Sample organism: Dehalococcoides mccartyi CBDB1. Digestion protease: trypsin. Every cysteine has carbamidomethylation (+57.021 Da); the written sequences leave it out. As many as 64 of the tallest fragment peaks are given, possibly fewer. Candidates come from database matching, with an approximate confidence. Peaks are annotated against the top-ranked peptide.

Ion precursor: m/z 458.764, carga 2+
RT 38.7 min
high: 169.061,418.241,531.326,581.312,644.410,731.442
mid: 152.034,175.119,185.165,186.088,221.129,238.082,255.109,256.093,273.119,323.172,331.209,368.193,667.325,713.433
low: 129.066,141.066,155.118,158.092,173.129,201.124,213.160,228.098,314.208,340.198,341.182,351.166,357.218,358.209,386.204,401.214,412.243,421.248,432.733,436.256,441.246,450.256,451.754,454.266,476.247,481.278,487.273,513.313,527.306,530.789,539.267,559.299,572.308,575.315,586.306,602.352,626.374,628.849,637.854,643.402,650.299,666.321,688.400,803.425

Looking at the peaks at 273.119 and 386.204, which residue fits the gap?
Taking the difference yields 113.085, in agreement with leucine or isoleucine (L/I), residue mass 113.084.

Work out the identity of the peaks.
mz,ion
158.092,a2+
169.061,b2-NH3+
173.129,int SI-CO
175.119,y1+
186.088,b2+
201.124,int SI
255.109,b3-H2O+
256.093,b3-NH3+
273.119,b3+
314.208,int SIL
331.209,y3+
357.218,y7-H2O++
358.209,a4+
368.193,b4-H2O+
386.204,b4+
401.214,y4-NH3+
418.241,y4+
421.248,y8-H2O++
450.256,precursor-NH3++
481.278,b5-H2O+
513.313,y5-H2O+
531.326,y5+
644.410,y6+
713.433,y7-H2O+
731.442,y7+

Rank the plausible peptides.
GQSILSGVR
Confidence: 0.99
Close rivals: none
Likely interfering peptide: LDIVTAER (2+), giving y4+ 476.247, y5+ 575.315, y6+ 688.400, y7+ 803.425